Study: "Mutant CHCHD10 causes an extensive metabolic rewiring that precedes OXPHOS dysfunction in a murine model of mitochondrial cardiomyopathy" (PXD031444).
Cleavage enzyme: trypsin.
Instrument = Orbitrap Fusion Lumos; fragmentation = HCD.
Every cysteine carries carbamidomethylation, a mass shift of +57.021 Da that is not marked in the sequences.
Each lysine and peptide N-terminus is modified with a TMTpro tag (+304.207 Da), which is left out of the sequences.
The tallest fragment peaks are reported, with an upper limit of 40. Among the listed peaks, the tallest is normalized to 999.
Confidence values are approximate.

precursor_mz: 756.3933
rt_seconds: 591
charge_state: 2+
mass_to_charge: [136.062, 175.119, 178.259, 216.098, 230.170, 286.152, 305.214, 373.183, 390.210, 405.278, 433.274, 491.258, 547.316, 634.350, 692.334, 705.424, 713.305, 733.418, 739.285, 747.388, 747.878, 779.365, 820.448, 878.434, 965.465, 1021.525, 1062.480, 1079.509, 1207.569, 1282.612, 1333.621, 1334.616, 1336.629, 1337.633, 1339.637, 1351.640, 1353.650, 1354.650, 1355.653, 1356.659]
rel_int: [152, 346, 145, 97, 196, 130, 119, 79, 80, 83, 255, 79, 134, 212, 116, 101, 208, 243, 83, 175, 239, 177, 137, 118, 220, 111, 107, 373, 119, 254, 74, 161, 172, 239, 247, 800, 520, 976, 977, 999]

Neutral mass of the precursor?
Multiplying (m/z − 1.00728) by 2 gives a neutral mass of 1510.772 Da.

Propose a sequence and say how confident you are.
QNSVSSNTSQR, 99%

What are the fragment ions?
175.12 = y(1)+, 286.15 = y(2)-NH3+, 305.21 = tag ion, 373.18 = y(3)-NH3+, 390.21 = y(3)+, 405.28 = a(1)+, 433.27 = b(1)+, 491.26 = y(4)+, 547.32 = b(2)+, 634.35 = b(3)+, 692.33 = y(6)+, 705.42 = a(4)+, 733.42 = b(4)+, 747.39 = precursor-H2O++, 747.88 = precursor-NH3++, 779.37 = y(7)+, 820.45 = b(5)+, 878.43 = y(8)+, 965.47 = y(9)+, 1021.53 = b(7)+, 1062.48 = y(10)-NH3+, 1079.51 = y(10)+

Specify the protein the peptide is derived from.
Target of Myb1 membrane trafficking protein (Tom1, O88746), residues 178 to 188.

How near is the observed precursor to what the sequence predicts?
Using the theoretical m/z of 756.3903, one obtains an error of +4.0 ppm.

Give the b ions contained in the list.
b1, b2, b3, b4, b5 and b7.

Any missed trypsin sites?
None were missed.